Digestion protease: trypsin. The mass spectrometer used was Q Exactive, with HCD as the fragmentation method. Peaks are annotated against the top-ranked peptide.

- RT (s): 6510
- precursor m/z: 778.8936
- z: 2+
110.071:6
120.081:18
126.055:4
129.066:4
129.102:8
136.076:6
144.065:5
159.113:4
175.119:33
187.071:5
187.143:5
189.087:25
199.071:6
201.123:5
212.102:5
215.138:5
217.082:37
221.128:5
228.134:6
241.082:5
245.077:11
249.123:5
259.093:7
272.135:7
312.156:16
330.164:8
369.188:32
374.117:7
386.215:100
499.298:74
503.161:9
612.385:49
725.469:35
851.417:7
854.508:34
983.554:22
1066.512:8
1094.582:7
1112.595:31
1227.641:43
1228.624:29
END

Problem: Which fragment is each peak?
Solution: 175.119 -> y1+, 187.143 -> internal TI-CO, 189.087 -> a2+, 199.071 -> b2-H2O+, 212.102 -> internal PN, 215.138 -> internal TI, 217.082 -> b2+, 241.082 -> internal EE-H2O, 245.077 -> internal DE, 259.093 -> internal EE, 272.135 -> y2-NH3+, 312.156 -> b3-H2O+, 330.164 -> b3+, 369.188 -> y3-NH3+, 374.117 -> internal DEE, 386.215 -> y3+, 499.298 -> y4+, 503.161 -> internal DEEE, 612.385 -> y5+, 725.469 -> y6+, 854.508 -> y7+, 983.554 -> y8+, 1094.582 -> y9-H2O+, 1112.595 -> y9+

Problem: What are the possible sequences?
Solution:
1. DTIDEEELILPNR (confidence 0.99)

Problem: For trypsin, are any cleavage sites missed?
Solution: The peptide contains none.